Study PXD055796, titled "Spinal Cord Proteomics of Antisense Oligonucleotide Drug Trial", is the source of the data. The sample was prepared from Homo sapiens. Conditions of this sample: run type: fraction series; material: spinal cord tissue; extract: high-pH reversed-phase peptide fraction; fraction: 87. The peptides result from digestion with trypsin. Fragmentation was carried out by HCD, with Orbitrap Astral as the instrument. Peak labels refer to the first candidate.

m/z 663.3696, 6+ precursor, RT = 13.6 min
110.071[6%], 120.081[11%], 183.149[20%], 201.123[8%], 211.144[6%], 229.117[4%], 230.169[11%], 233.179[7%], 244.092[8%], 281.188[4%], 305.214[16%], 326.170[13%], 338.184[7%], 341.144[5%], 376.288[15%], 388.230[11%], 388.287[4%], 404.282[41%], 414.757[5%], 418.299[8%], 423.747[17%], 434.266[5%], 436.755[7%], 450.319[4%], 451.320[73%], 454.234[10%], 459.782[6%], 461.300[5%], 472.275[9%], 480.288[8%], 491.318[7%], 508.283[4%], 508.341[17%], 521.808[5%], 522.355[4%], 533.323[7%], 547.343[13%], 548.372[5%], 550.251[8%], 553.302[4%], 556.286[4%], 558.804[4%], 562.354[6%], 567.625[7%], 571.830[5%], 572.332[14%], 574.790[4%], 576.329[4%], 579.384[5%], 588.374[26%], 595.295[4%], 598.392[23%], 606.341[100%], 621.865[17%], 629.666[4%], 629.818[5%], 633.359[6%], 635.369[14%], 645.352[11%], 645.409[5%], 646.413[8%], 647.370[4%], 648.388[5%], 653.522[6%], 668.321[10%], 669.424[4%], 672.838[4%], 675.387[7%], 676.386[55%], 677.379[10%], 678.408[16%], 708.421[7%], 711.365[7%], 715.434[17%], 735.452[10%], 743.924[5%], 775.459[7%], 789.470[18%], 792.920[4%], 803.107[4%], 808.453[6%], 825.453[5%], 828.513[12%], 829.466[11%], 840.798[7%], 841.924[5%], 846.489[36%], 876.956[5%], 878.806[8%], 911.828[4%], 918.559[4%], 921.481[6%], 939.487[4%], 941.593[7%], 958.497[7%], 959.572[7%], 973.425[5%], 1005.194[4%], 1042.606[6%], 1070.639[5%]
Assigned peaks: 451.320 = y1, 588.374 = y2, 735.452 = y3, 436.755 = y4++, 472.275 = y5++, 1042.606 = y6, 521.808 = y6++, 572.332 = y7++, 621.865 = y8++, 678.408 = y9++, 743.924 = y10++, 808.453 = y11++, 878.806 = y17+++, 911.828 = y18+++, 418.299 = b1, 547.343 = b2, 676.386 = b3, 789.470 = b4, 921.481 = y13-NH3++, 648.388 = a3, 326.170 = int PLD, 668.321 = int PLDQVD, 677.379 = int DK(+304.21)E, 110.071 = Imm-H, 120.081 = Imm-F, 305.214 = tag ion
Peptide call: (+304.21)-IEEIPLDQVDIDK(+304.21)ENEMLVTVAHFHK(+304.21) - 99%
Formula: C160[13C]21H291N37[15N]6O53S
Intensity explained: 36%
Cleavages seen: 17 of 25
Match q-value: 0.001
Protein: Ubiquitin carboxyl-terminal hydrolase 7 (USP7, Q93009)
Residues: 972-997
Measured neutral mass: 3974.174 Da
Order not fixed by the main ion series: P5-Q8, D10-N15
Probable second peptide in the scan: (+304.21)-EVIEAIAEC(+57.02)AFK(+304.21), 3+, precursor 663.37. Ions: 533.323 = b2, 598.392 = y2, 646.413 = b3, 669.424 = y3, 846.489 = b5, 958.497 = y5, 959.572 = b6